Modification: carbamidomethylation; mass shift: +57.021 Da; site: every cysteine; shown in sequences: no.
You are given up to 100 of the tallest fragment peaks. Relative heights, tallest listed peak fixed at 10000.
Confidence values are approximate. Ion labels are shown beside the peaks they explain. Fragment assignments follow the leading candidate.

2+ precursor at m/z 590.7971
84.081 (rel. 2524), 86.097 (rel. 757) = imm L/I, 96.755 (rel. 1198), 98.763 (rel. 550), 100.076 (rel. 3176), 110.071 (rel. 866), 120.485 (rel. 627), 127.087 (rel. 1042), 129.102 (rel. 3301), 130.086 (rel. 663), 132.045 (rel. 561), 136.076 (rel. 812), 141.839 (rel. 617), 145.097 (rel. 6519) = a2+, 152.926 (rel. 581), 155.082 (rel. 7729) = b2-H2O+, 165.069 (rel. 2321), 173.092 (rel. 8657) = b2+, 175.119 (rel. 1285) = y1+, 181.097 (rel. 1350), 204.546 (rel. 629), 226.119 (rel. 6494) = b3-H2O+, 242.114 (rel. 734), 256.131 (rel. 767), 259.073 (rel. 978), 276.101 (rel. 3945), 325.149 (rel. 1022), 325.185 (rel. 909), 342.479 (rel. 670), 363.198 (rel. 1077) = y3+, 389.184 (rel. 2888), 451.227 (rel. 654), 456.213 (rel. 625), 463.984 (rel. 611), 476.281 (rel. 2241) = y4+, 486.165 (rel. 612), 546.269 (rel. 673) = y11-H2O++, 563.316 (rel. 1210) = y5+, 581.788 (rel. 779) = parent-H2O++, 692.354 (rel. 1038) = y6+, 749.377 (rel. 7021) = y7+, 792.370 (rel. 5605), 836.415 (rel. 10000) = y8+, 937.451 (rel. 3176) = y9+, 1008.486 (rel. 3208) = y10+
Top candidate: ATATSGESLSTR (very likely, 90%)
Mods: none; Molecular formula: C46H81N15O21; Calculated monoisotopic mass: 1179.5731 Da; Precursor error: +5.5 ppm; Explained intensity: 60%; Source protein: HP domain-containing protein (TRIADDRAFT_54138, B3RR78); Precursor neutral mass: 1179.580 Da

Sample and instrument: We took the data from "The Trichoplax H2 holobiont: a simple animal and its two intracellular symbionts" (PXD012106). The sample under study is from Trichoplax sp. H2. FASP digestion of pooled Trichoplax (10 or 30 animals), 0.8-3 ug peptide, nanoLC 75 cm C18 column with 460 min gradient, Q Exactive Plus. Conditions of this sample: material: whole animals. Enzyme used for proteolysis: trypsin. The technique used to fragment the peptides was HCD.